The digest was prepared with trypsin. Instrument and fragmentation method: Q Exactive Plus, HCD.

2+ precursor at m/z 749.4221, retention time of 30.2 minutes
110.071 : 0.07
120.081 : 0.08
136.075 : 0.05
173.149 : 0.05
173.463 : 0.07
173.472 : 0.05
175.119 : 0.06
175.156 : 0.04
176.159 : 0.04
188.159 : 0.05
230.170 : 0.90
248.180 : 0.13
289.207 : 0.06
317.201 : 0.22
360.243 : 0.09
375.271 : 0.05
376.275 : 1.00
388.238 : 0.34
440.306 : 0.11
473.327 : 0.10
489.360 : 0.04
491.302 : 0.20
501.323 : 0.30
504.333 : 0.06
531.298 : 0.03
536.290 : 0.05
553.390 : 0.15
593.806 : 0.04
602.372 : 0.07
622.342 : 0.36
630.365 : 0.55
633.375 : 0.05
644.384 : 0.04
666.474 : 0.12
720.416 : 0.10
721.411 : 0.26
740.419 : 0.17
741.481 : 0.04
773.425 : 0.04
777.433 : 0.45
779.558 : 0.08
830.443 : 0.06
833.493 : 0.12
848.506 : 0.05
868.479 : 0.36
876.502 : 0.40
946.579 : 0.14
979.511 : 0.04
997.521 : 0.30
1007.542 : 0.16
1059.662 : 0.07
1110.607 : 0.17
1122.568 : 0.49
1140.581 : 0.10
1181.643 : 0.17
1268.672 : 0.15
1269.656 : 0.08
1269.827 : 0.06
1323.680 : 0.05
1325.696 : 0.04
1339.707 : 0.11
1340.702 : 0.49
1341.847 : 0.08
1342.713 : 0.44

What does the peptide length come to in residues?
Residue count: 9.

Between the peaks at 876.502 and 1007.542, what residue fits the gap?
The gap equals 131.040 and corresponds to methionine (M), which has a residue mass of 131.040.

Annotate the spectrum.
376.275 [y1], 491.302 [y2], 622.342 [y3], 721.411 [y4], 868.479 [y5], 997.521 [y6], 1110.607 [y7], 1181.643 [y8], 317.201 [b1], 388.238 [b2], 501.323 [b3], 630.365 [b4], 777.433 [b5], 876.502 [b6], 1007.542 [b7], 1122.568 [b8], 979.511 [y6-H2O], 289.207 [a1], 360.243 [a2], 473.327 [a3], 602.372 [a4], 848.506 [a6], 740.419 [p-H2O²⁺], 120.081 [immonium F], 230.170 [tag ion]

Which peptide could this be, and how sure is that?
[TMT6plex]-SALEFVMDK[TMT6plex] [confident]